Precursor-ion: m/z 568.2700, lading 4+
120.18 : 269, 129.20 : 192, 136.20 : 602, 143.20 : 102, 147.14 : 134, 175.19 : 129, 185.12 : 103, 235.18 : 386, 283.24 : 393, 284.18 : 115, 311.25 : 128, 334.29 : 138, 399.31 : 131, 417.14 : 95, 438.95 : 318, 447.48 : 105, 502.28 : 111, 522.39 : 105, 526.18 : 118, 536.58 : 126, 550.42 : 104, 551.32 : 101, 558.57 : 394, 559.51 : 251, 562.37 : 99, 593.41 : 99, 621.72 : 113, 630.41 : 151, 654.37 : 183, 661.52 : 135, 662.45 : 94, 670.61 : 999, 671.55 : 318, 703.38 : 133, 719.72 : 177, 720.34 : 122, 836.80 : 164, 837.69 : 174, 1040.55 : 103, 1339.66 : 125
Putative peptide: YFTSVPHVPGSDESHQQAQR (0.99)
Mods: none | Theoretical neutral mass: 2269.0512 Da | Mass error: -0.1 ppm | Cleavages seen: 11 of 19 | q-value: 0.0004 | Observed mass: 2269.051 Da | Residues whose order the peaks leave open: T3-V5, S11-H15, Q17-Q19
Peak assignments: y12 2+ 670.61, imm(Y) 136.20, y15 3+ 558.57, a2 283.24, imm(F) 120.18, y18 3+ 654.37, y13 2+ 719.72, y15 2+ 836.80, y5 630.41, y12-H2O 2+ 661.52, y19 3+ 703.38, y1 175.19, b2 311.25, y12 1339.66, y14 3+ 526.18, y11 2+ 621.72, y4 502.28, y12 3+ 447.48, y10 2+ 593.41, b7 2+ 417.14

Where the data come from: Sample origin: Exaiptasia diaphana. The peptides come from proteins digested with trypsin. The instrument in this experiment was Orbitrap Fusion Lumos; ions were fragmented by HCD. Expect fragment mass errors of up to 0.5 m/z.